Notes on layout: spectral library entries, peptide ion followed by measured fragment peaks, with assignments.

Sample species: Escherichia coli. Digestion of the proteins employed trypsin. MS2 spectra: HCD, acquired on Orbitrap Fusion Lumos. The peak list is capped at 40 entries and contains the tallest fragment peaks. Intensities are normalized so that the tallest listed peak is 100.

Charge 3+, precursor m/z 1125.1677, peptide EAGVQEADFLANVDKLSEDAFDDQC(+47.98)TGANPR
```text
(175.12; 7) y(1)
(178.29; 10)
(178.29; 5)
(258.11; 8) b(3)
(272.17; 100) y(2)
(311.17; 7)
(339.17; 5) b(4)-H2O
(357.18; 5) b(4)
(386.22; 40) y(3)
(457.25; 6) y(4)
(514.28; 49) y(5)
(615.32; 16) y(6)
(766.32; 8) y(7)
(800.35; 5) b(8)
(850.93; 6) b(16)^2
(929.40; 4) b(9)-H2O
(947.41; 6) b(9)
(958.97; 4) b(18)^2
(1016.48; 5) b(19)^2
(1043.50; 4) b(20)-NH3^2
(1052.00; 7) b(20)^2
(1060.50; 8) b(10)
(1063.60; 7)
(1064.10; 12)
(1079.59; 9)
(1080.09; 21)
(1089.09; 6)
(1119.17; 5) precursor-H2O^3
(1119.50; 10) precursor-NH3^3
(1121.98; 4) y(20)^2
(1131.54; 7) b(11)
(1157.50; 5) y(21)^2
(1271.50; 8) y(11)
(1304.59; 6) b(24)^2
(1344.65; 5) b(13)
(1389.63; 5)
(1457.57; 5) y(13)
(1509.67; 6)
(1552.17; 9)
(1673.64; 4) y(15)
```
Confidence: 90%